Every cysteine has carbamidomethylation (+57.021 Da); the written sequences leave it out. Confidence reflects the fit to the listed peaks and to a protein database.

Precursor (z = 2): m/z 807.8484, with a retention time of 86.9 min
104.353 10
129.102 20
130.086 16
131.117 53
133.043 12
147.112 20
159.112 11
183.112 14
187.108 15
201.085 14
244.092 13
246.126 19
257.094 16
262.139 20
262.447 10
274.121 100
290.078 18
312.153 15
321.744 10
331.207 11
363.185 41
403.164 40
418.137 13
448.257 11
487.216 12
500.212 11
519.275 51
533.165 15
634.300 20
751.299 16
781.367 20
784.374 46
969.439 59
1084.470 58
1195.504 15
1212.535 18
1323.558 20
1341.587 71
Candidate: LCEQDSTFDGVTDK [secure, 99%]
Modified residues: only the fixed ones
Chemical formula: C66H103N17O28S
Calculated mass: 1613.6879 Da
Precursor error: -3.5 ppm
From protein: Spondin-1 (SPON1, Q9HCB6)
Protein positions: 181-194
Protein's organism: Homo sapiens
Annotation: 274.12 b_2, 1341.59 y_12, 969.44 y_9, 1084.47 y_10, 519.28 y_5, 363.19 y_3, 403.16 b_3, 147.11 y_1, 262.14 y_2, 1323.56 y_12-H2O, 781.37 y_7, 129.10 y_1-H2O, 634.30 y_6, 246.13 a_2, 1212.54 y_11, 290.08 int. CE, 751.30 y_13^2+, 130.09 y_1-NH3, 1195.50 y_11-NH3, 533.17 int. CEQD, 418.14 int. CEQ, 244.09 int. QD, 133.04 immonium C(cam)

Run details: Organism(s): Homo sapiens. Sample details: material: colorectal tissue, microdissected cells (FFPE); clinical group: normal mucosa. The digest was prepared with trypsin. Precursors were fragmented using HCD.